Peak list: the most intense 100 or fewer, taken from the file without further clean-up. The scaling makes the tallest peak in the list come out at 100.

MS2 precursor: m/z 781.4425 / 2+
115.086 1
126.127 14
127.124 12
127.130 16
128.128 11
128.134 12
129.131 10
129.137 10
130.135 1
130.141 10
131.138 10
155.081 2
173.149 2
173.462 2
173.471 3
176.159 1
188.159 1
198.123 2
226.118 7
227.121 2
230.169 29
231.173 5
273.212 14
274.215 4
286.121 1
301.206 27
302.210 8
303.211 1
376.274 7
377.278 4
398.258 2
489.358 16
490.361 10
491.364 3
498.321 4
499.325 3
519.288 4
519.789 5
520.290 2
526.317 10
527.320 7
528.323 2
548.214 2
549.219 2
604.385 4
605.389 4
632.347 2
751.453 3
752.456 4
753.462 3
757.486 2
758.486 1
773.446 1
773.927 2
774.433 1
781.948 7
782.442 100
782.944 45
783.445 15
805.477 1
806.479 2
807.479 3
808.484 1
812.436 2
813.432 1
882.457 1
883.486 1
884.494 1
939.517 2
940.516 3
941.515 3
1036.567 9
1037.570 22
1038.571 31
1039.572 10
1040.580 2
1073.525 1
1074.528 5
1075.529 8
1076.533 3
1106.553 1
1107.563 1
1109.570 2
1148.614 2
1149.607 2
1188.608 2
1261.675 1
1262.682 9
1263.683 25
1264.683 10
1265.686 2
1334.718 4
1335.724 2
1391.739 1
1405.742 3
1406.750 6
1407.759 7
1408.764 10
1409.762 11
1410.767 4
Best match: (+229.16)-APQPGMFDLK(+229.16)
P(correct): 0.99
Close rivals: none in contention
PTMs: a TMT 6/10/11-plex tag on the N-terminus and a TMT 6/10/11-plex tag on K10 | Molecular formula: C66[13C]8H118N14[15N]2O18S | Error: -2.3 ppm | Explained intensity: 40% | Bond coverage: 8 of 9 | Source protein: Putative fatty acid binding protein (CTHT_0038410, G0S8K5) | Observed mass: 1560.870 Da
Identified fragments:
230.169 → whole tag
301.206 → b1
489.358 → y2
127.130 → reporter
126.127 → reporter
273.212 → a1
128.134 → reporter
127.124 → reporter
128.128 → reporter
130.141 → reporter
129.131 → reporter
526.317 → b3
490.361 → y2 isotope
129.137 → reporter
131.138 → reporter
1036.567 → y7
302.210 → b1 isotope
527.320 → b3 isotope
376.274 → y1
231.173 → whole tag isotope
498.321 → a3
377.278 → y1 isotope
274.215 → a1 isotope
604.385 → y3
751.453 → y4
491.364 → y2 2nd isotope
398.258 → b2
548.214 → int. PGMFD
528.323 → b3 2nd isotope
939.517 → y6
303.211 → b1 2nd isotope
1261.675 → y9
1073.525 → b8
286.121 → int. PGM
130.135 → reporter

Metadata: organism=Thermochaetoides thermophila. Experimental condition: strain: CGMCC 3.17990; material: mycelium; medium: CCM medium; time: 3 days growth; temperature: 30, 50 and 55 °C mixed in one TMT set; fraction: 12. The protein sample was treated with trypsin for digestion. Mass spectrometer: Q Exactive Plus. Fragmentation method: HCD.